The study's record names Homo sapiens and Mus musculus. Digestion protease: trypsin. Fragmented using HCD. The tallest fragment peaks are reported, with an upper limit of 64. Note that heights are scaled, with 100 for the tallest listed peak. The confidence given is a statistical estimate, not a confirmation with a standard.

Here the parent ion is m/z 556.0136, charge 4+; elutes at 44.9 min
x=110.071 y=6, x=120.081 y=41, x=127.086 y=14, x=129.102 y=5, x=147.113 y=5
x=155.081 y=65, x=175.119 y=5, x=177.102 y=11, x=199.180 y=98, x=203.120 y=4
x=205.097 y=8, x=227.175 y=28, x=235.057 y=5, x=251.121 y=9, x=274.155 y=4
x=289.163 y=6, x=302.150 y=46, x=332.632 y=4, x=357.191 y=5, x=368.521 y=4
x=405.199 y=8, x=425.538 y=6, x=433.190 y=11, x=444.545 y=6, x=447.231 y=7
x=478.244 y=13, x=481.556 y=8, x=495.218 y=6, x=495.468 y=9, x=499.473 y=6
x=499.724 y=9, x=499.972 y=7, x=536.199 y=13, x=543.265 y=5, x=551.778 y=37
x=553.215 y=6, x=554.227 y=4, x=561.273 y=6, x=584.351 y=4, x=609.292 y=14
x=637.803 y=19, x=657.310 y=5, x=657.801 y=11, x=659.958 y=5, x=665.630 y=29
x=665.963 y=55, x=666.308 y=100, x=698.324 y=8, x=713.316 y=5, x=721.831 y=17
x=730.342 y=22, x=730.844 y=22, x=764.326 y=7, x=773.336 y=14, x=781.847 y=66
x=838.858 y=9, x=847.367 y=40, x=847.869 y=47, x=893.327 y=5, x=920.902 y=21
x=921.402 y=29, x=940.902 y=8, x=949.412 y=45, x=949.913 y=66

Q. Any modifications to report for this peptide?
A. No modifications to list.

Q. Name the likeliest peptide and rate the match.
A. IIPGFMCQGGDFTRHNGTGGR
P(correct): 99%

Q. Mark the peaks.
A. 175.12 (y1) | 289.16 (y3) | 447.23 (y5) | 561.27 (y6) | 478.24 (y9++) | 551.78 (y10++) | 609.29 (y11++) | 637.80 (y12++) | 425.54 (y12+++) | 666.31 (y13++) | 444.55 (y13+++) | 730.34 (y14++) | 781.85 (y15++) | 847.37 (y16++) | 920.90 (y17++) | 949.41 (y18++) | 665.63 (y19+++) | 499.47 (y19++++) | 227.18 (b2) | 543.27 (y6-H2O) | 657.31 (y13-H2O++) | 657.80 (y13-NH3++) | 721.83 (y14-NH3++) | 773.34 (y15-NH3++) | 838.86 (y16-NH3++) | 940.90 (y18-NH3++) | 199.18 (a2) | 127.09 (int(PG-CO)) | 155.08 (int(PG)) | 177.10 (int(GF-CO)) | 205.10 (int(GF)) | 235.06 (int(MC)) | 302.15 (int(PGF)) | 433.19 (int(PGFM)) | 536.20 (int(PGFMC)) | 110.07 (Imm-H) | 120.08 (Imm-F) | 499.72 (y19++++ isotope) | 499.97 (y19++++ 2nd isotope) | 665.96 (y19+++ isotope) | 730.84 (y14++ isotope) | 847.87 (y16++ isotope) | 921.40 (y17++ isotope) | 949.91 (y18++ isotope)